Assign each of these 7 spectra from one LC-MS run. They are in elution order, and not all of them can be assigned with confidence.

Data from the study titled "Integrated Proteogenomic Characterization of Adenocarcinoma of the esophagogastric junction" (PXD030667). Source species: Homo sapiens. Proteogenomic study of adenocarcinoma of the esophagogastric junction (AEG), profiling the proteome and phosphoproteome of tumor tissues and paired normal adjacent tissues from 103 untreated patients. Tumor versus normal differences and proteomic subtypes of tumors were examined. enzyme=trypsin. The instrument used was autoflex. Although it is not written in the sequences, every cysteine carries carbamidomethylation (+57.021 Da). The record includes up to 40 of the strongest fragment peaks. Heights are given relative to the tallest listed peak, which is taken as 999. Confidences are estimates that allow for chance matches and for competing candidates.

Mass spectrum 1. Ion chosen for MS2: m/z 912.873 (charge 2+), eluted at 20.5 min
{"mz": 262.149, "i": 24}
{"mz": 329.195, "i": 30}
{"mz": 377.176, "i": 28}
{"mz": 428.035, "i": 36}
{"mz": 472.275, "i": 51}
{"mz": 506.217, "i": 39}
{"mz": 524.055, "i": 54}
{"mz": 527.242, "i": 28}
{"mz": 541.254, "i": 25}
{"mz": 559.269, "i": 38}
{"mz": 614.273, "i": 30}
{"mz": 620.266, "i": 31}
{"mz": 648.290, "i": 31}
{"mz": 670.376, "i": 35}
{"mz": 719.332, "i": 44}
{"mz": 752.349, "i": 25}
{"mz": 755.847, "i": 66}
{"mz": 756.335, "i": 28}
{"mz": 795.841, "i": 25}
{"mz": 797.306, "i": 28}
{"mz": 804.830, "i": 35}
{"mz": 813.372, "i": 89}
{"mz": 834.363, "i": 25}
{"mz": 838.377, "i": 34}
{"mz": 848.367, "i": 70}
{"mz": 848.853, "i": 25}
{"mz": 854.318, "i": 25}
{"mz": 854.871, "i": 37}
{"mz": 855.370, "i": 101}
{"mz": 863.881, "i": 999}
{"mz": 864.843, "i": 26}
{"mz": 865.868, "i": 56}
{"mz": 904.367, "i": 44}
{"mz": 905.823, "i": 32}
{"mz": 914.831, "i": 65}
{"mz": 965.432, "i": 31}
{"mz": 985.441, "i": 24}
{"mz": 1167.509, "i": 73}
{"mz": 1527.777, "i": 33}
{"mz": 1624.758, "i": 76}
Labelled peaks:
262.149 y2
377.176 y3
506.217 y4
620.266 y5
719.332 y6
848.367 y7
985.441 y8
804.830 y13++
755.847 y13-H3PO4++
795.841 y13-H2O++
527.242 b5-H2O
614.273 b6-H3PO4
863.881 prec-H3PO4++
904.367 prec-NH3++
Sequence: SELSQS(+79.97)QHEVNEDSR - 75%; alternatively SELS(+79.97)QSQHEVNEDSR - 25%
Species: Homo sapiens

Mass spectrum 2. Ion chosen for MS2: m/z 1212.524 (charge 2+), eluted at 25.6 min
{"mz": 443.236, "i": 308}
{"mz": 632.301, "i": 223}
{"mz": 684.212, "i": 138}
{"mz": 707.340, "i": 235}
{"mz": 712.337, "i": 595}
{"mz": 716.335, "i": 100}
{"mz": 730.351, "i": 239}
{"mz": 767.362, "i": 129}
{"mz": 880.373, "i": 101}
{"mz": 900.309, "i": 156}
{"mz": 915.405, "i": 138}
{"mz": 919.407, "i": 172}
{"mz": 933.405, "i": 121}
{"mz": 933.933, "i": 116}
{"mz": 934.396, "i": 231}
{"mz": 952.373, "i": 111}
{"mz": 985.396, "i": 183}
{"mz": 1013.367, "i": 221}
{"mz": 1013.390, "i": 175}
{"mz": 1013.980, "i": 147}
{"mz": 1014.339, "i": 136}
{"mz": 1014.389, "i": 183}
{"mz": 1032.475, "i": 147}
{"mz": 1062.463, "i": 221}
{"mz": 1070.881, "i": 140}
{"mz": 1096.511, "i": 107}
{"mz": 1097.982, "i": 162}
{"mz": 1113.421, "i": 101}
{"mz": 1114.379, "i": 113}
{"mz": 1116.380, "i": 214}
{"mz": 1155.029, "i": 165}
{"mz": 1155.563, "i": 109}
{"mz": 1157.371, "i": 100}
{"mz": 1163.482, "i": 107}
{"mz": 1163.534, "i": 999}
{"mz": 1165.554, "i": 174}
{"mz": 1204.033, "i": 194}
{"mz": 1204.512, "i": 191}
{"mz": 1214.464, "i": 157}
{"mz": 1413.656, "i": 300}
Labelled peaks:
443.236 y4
712.337 y7
934.396 y17++
1163.534 b12
919.407 b10-H2O
716.335 b14-NH3++
1204.033 prec-NH3++
Sequence: TEAPGTPEGPEPERPS(+79.97)PGDGNPR - 55%

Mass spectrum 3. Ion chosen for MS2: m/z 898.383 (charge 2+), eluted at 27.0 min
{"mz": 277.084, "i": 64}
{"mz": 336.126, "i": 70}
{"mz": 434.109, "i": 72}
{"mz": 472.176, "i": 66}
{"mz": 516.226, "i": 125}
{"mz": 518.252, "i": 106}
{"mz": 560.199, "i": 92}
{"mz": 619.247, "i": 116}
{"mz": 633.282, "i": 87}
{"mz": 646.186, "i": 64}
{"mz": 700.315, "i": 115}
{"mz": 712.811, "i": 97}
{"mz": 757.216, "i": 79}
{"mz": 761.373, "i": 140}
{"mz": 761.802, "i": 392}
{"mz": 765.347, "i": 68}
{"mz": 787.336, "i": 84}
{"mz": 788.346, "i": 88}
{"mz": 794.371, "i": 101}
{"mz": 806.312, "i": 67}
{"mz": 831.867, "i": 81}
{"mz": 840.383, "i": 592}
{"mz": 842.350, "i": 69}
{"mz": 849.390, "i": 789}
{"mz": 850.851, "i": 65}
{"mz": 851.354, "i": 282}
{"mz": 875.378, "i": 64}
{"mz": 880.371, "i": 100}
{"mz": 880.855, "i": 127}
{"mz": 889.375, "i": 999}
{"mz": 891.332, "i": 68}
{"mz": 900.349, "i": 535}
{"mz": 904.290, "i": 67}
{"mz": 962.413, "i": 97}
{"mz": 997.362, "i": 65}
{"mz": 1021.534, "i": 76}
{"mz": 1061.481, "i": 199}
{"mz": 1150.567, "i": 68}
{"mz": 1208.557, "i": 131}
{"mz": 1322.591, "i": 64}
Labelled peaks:
518.252 y4
633.282 y5
761.373 y6
1021.534 y8
1150.567 y9
434.109 b3
646.186 b5
336.126 b3-H3PO4
757.216 b6-H2O
904.290 b7-H2O
849.390 prec-H3PO4++
889.375 prec-H2O++
Sequence: EHS(+79.97)PDEFIKDEQNK - 90%
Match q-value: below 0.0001; Species: Homo sapiens

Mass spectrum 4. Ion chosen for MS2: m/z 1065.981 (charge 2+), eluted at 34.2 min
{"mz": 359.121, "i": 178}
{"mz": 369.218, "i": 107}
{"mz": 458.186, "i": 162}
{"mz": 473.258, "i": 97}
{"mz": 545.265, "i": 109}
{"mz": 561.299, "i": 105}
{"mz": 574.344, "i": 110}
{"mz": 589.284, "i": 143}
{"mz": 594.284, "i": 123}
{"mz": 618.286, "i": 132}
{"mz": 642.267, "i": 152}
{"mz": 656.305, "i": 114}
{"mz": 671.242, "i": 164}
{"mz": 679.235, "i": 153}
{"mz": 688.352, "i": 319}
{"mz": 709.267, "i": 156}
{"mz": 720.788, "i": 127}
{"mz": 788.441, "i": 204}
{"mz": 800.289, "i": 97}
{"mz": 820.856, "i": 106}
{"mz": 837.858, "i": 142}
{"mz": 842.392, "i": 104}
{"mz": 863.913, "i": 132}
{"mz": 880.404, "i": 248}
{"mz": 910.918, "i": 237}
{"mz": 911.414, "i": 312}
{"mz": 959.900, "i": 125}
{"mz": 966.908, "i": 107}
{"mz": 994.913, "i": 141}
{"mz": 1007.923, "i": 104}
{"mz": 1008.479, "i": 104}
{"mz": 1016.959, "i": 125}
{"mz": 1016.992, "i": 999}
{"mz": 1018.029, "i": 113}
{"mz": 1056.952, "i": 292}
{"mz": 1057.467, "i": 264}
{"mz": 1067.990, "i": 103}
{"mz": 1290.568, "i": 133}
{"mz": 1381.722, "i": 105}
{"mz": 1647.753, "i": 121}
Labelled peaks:
842.392 y7
959.900 y17++
589.284 b6
688.352 b7
820.856 y14-NH3++
910.918 y17-H3PO4++
369.218 b4-H2O
837.858 b16-H3PO4++
1016.992 prec-H3PO4++
1057.467 prec-NH3++
911.414 y17-H3PO4++ 13C
Sequence: IVSSSDVGHDEYSTQS(+79.97)LVK - 50%; alternatively IVSSSDVGHDEYS(+79.97)TQSLVK - 25%; alternatively IVSSSDVGHDEYST(+79.97)QSLVK - 15%
Species: Homo sapiens

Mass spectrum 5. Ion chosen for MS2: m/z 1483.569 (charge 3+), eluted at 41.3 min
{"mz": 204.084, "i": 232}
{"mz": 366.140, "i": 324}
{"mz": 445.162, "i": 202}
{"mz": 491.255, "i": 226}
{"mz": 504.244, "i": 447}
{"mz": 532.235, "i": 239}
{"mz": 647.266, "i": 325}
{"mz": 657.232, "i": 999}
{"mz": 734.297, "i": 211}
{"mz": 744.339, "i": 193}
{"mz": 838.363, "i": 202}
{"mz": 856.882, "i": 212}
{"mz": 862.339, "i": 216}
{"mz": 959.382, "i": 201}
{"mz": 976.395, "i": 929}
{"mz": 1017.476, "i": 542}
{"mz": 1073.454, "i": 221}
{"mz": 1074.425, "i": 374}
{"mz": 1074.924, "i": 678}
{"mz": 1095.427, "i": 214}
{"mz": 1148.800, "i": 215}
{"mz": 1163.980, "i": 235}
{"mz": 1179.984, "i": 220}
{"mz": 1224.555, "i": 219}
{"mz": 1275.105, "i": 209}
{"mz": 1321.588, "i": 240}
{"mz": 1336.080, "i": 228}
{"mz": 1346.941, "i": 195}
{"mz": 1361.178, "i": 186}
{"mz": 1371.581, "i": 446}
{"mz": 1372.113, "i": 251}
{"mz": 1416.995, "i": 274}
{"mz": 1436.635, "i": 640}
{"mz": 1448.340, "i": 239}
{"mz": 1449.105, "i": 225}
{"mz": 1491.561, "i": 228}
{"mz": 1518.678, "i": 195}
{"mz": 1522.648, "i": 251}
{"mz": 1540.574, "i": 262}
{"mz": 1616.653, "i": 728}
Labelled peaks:
838.363 y7
532.235 b5
647.266 b6
734.297 b7
976.395 b9
1073.454 b10
1416.995 y23-H2O++
1540.574 y26-H3PO4++
959.382 b9-NH3
504.244 a5
Sequence: (-17.03)-QSGLYDSQNPPTVNNCAQDRES(+79.97)PDGS(+79.97)YTEEQSQESEMK - 15%; alternatively (-17.03)-QSGLYDSQNPPTVNNCAQDRES(+79.97)PDGSYT(+79.97)EEQSQESEMK - 10%; alternatively (-17.03)-QSGLYDSQNPPTVNNCAQDRES(+79.97)PDGSYTEEQSQES(+79.97)EMK - 5%; alternatively (-17.03)-QSGLYDSQNPPTVNNCAQDRES(+79.97)PDGSY(+79.97)TEEQSQESEMK - 5%

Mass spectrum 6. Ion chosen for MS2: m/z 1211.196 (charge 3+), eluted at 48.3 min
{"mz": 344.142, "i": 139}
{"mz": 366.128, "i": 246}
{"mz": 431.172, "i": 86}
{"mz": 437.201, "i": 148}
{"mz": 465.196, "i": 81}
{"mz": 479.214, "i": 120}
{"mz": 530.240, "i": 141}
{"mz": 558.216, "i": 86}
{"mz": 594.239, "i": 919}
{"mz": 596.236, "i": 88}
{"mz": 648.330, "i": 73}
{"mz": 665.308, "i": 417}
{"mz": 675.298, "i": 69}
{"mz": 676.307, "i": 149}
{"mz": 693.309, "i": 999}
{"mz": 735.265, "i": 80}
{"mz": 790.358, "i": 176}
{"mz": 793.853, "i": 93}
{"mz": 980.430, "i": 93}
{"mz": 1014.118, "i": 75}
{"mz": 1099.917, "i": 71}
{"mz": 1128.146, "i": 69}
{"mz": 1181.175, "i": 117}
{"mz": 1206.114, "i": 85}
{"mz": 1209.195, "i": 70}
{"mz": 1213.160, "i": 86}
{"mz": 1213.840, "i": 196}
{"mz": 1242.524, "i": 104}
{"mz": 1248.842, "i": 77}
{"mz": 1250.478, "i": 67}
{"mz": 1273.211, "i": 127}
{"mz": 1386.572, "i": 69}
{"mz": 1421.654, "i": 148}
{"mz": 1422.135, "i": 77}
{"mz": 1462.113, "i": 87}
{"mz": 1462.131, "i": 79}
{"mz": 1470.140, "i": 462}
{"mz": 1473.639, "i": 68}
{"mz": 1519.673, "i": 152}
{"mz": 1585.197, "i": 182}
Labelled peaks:
1242.524 y22++
1470.140 y27++
1519.673 y28++
366.128 b3
465.196 b4
594.239 b5
693.309 b6
790.358 b7
675.298 b6-H2O
437.201 a4
344.142 int DVE
Sequence: YSDVEVPASVTGY(+79.97)SFASDGDSGTCSPLRHSFQK - 20%; alternatively YSDVEVPASVTGYSFASDGDSGTCS(+79.97)PLRHSFQK - 15%; alternatively YSDVEVPASVTGYSFASDGDSGTCSPLRHS(+79.97)FQK - 5%; alternatively YSDVEVPASVTGYSFAS(+79.97)DGDSGTCSPLRHSFQK - 5%

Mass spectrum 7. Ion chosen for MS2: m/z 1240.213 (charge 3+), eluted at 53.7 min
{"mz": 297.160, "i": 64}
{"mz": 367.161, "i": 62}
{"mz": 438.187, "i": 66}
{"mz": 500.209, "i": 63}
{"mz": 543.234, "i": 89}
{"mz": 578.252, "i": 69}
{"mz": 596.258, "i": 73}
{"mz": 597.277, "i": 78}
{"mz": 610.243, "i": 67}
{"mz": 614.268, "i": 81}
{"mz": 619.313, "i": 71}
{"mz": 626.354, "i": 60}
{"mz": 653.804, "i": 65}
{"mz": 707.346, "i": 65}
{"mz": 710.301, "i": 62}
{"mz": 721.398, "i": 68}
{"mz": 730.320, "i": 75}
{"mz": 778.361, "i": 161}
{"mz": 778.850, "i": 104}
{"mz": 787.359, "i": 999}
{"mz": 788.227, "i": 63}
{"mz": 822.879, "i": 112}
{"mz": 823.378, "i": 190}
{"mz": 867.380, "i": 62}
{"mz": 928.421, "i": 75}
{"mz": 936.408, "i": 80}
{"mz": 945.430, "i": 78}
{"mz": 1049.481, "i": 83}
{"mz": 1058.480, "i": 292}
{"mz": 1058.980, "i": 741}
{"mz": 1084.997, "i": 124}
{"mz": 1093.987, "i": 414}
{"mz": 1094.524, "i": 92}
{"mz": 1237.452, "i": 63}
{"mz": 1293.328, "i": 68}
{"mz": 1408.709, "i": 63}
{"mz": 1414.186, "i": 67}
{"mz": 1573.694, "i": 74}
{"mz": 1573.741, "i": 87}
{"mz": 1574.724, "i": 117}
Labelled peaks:
707.346 y6
1573.741 y16
787.359 y16++
822.879 y17++
945.430 y20++
1058.480 y22++
1093.987 y23++
596.258 y11-NH3++
730.320 y15-NH3++
778.361 y16-H2O++
778.850 y16-NH3++
1049.481 y22-H2O++
1084.997 y23-H2O++
543.234 int PEGTSA
823.378 y17++ 13C
Sequence: LAS(+79.97)PSGSTSS(+79.97)GLEVVAPEGTSAPGGGPGTLDDSATICR - 10%; alternatively LAS(+79.97)PSGSTS(+79.97)SGLEVVAPEGTSAPGGGPGTLDDSATICR - 10%; alternatively LAS(+79.97)PSGS(+79.97)TSSGLEVVAPEGTSAPGGGPGTLDDSATICR - 5%; alternatively LAS(+79.97)PS(+79.97)GSTSSGLEVVAPEGTSAPGGGPGTLDDSATICR - 5%